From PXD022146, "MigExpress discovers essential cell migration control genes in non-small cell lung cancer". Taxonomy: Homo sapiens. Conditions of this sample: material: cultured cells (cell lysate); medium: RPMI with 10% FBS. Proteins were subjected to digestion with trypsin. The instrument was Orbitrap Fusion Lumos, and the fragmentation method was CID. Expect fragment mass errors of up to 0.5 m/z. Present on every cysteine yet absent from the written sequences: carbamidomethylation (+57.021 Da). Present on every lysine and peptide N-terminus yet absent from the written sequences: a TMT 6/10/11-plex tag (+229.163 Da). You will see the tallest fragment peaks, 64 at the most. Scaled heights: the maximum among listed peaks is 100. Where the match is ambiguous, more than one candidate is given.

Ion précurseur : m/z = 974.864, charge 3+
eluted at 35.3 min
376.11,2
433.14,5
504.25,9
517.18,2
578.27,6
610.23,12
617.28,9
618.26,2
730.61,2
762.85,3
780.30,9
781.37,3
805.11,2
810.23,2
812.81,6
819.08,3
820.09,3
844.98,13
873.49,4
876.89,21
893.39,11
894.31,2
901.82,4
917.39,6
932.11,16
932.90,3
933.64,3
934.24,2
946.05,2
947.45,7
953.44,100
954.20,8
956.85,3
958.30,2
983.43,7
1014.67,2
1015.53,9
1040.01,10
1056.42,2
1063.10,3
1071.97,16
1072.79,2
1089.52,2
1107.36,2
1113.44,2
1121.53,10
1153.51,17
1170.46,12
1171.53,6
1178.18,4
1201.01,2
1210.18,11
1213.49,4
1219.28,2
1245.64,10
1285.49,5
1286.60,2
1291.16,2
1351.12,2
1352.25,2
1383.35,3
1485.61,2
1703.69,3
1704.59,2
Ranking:
  IM(ox)KGEADAM(ox)SLDGGYLYIAGK	99%
Mods: oxidation on M2 and oxidation on M9
Chemical formula: C121[13C]12H215N26[15N]3O39S2
Intensity explained: 43%
Source protein: Serotransferrin (TF, Q29443)
Residues: 403-423
Measured neutral mass: 2921.570 Da
Peak assignments: 376.11: y1, 433.14: y2, 504.25: y3, 517.18: b5(2+), 610.23: b7(2+), 617.28: y4, 618.26: y4 M+1, 762.85: b10(2+), 780.30: y5, 781.37: y5 M+1, 810.23: b11-18(2+), 876.89: b12(2+), 893.39: y6, 894.31: y6 M+1, 1015.53: b15(2+) or b5-18, 1056.42: y7, 1071.97: b16(2+), 1153.51: b17(2+) or y9-17, 1170.46: y9, 1171.53: y9 M+1, 1210.18: b18(2+), 1245.64: b19(2+), 1285.49: y10, 1286.60: y10 M+1, 1485.61: y12, 1703.69: y14, 1704.59: y14 M+1